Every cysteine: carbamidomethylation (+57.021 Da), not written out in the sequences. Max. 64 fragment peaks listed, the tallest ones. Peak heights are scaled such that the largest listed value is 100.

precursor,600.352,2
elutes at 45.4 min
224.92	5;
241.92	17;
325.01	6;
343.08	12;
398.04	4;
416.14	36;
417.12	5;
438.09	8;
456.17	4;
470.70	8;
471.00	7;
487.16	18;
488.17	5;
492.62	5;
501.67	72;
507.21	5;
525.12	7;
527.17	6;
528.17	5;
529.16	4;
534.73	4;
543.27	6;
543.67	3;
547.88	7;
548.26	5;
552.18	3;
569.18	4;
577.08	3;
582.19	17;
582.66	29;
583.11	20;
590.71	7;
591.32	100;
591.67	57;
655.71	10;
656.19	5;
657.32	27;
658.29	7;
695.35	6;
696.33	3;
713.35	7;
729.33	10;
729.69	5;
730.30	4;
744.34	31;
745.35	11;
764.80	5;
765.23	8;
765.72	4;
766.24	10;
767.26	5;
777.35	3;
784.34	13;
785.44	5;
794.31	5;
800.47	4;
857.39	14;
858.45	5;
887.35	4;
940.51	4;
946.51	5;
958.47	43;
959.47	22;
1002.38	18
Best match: LQTLSGLAPTAK
Probability correct: 99%
Calculated monoisotopic mass: 1198.6921 Da
Share of listed intensity explained: 57%
Cleavages seen: 7 of 11
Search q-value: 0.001
Order not shown by the fragments: G6-L7, P9-K12
Assigned peaks:
ion	m/z
y4	416.14
y5	487.16
y7	657.32
y8	744.34
y9	857.39
y10	958.47
y11++	543.67
b2	241.92
b3	343.08
b4	456.17
b5	543.27
b7	713.35
b8	784.34
y4-H2O	398.04
y10-H2O	940.51
b3-H2O	325.01
b4-H2O	438.09
b5-H2O	525.12
b6-H2O	582.19
b6-NH3	583.11
b7-H2O	695.35
precursor-H2O++	591.32
y4 13C	417.12
y5 13C	488.17
y7 13C	658.29
y8 13C	745.35
b8 13C	785.44
y9 13C	858.45
y10 13C	959.47

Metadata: Species: Rhizobium cf. leguminosarum. Sample conditions: material: whole cell lysate; treatment: sulfoquinovose. Enzyme used for proteolysis: trypsin. Acquisition details: instrument LTQ Orbitrap Elite, fragmentation CID. Fragment masses are of low resolution, good to about 0.5 m/z.